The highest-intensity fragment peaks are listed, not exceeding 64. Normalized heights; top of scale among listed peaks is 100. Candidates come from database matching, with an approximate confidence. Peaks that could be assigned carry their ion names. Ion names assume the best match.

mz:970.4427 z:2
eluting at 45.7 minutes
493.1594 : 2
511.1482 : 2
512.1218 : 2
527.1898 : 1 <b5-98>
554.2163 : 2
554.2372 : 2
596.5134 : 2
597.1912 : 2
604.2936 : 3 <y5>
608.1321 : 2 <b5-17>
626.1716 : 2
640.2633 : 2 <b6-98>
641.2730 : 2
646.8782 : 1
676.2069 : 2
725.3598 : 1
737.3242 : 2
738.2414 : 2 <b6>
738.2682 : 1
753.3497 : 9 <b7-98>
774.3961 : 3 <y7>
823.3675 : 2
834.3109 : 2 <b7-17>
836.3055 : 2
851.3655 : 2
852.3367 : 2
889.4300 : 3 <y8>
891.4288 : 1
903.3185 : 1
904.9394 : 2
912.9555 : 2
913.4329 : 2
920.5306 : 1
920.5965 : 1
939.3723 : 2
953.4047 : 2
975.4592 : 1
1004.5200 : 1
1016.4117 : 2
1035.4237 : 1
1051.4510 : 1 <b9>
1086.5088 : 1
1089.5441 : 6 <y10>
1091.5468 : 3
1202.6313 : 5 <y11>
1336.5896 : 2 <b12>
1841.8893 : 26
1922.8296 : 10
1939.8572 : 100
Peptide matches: {"NS[+79.9663]DNNLLSLDGLDNEVK": 0.90}
Elemental formula: C76H127N22O35P
Monoisotopic mass: 1938.8572 Da
Precursor mass error: +7.0 ppm
Backbone bonds with an ion: 5 of 16
Source protein: Trafficking protein particle complex subunit 8 (TRAPPC8, Q9Y2L5)
Protein positions: 272-288
Organism: Homo sapiens
Stretches of unproven order: N1-L6, S8-L9, G11-L12, D13-K17

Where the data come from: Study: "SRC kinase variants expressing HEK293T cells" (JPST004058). The sample under study is from Homo sapiens. The protease used was trypsin.